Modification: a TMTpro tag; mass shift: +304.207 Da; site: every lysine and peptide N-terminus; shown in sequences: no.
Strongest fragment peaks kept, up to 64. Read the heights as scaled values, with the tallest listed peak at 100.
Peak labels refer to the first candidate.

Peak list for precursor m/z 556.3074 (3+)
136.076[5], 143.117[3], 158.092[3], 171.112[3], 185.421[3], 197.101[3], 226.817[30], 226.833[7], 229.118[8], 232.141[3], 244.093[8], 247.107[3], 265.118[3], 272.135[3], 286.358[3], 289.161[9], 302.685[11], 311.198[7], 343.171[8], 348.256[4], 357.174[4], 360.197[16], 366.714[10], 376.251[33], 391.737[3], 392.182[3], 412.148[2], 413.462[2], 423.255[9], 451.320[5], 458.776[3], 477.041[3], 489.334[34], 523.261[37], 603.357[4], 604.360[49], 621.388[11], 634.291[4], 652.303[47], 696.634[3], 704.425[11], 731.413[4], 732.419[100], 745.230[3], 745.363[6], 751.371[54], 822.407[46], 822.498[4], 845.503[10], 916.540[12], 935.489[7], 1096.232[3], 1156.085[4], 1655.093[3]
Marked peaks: 732.42 (b4+); 751.37 (y7+); 604.36 (b3+); 652.30 (y6+); 822.41 (y8+); 523.26 (y5+); 489.33 (b2+); 376.25 (b1+); 360.20 (y4+); 916.54 (b6+); 704.43 (a4+); 845.50 (b5+); 289.16 (y3+); 229.12 (int LD); 244.09 (int DQ); 343.17 (y4-NH3+); 935.49 (y9+); 136.08 (immonium Y); 348.26 (a1+); 634.29 (y6-H2O+); 357.17 (int LDQ); 171.11 (int AV); 143.12 (int AV-CO); 272.14 (y3-NH3+); 158.09 (y1-NH3+); 392.18 (int VEY); 232.14 (y2+)
Possible peptides: {"ALDQLAVEYAGGR": "very high, 99%"}
Elemental formula: C67[13C]7H120N18[15N]2O23
Calculated mass: 1665.9011 Da
Intensity explained: 77%
Bond coverage: 11 of 12
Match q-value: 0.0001
Taxon: Bdellovibrio bacteriovorus
Order not fixed by the main ion series: G12-R13

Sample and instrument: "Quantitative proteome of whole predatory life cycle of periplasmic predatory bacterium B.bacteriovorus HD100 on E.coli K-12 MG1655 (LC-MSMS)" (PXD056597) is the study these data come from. The analysed material came from Bdellovibrio bacteriovorus HD100. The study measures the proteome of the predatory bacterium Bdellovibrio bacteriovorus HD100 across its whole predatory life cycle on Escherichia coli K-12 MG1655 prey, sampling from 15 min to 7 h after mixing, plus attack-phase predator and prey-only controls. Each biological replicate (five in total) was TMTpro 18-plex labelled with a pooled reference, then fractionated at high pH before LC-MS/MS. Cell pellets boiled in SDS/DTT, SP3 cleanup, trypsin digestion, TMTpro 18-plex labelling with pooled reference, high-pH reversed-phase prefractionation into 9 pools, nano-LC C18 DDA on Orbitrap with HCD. Sample conditions: strain: HD100 and K-12 MG1655; material: cell pellet; genotype: wild type; medium: Ca/HEPES buffer. Cleavage enzyme: trypsin. Which instrument? Orbitrap Fusion Lumos.